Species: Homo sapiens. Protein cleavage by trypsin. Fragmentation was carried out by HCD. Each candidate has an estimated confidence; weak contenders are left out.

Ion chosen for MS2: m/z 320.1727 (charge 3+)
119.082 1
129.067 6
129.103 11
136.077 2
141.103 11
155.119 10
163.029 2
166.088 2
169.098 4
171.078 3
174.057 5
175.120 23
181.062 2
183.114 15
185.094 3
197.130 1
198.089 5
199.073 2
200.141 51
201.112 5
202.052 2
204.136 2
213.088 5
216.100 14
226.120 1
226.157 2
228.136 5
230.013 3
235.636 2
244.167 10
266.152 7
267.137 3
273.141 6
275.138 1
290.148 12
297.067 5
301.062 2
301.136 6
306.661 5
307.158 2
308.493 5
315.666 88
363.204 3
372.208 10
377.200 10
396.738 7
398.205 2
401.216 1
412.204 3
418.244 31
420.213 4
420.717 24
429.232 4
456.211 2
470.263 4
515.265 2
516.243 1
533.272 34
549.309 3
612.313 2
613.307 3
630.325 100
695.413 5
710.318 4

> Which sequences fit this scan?
  TNIPDKDR 99%

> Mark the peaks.
y1 = 175.120; int. PD-CO = 185.094; b2-H2O = 198.089; b2-NH3 = 199.073; int. NI-CO = 200.141; y3-NH3^2 = 201.112; int. PD = 213.088; b2 = 216.100; int. NI = 228.136; y4^2 = 267.137; y2 = 290.148; y5-H2O^2 = 306.661; y5^2 = 315.666; y6-H2O^2 = 363.204; y6^2 = 372.208; y3-NH3 = 401.216; y3 = 418.244; y7-NH3^2 = 420.717; y7^2 = 429.232; int. PDKD = 456.211; y4-H2O = 515.265; y4-NH3 = 516.243; y4 = 533.272; y5-H2O = 612.313; y5 = 630.325

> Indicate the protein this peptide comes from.
Rho GTPase-activating protein 19 (ARHGAP19, Q14CB8), residues 216 to 223.

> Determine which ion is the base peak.
m/z 630.325: y5, the last 5 residues (PDKDR), charge 1+.

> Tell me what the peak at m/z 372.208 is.
m/z 372.208 is due to y6^2, that is, the last 6 residues (IPDKDR), charge 2+.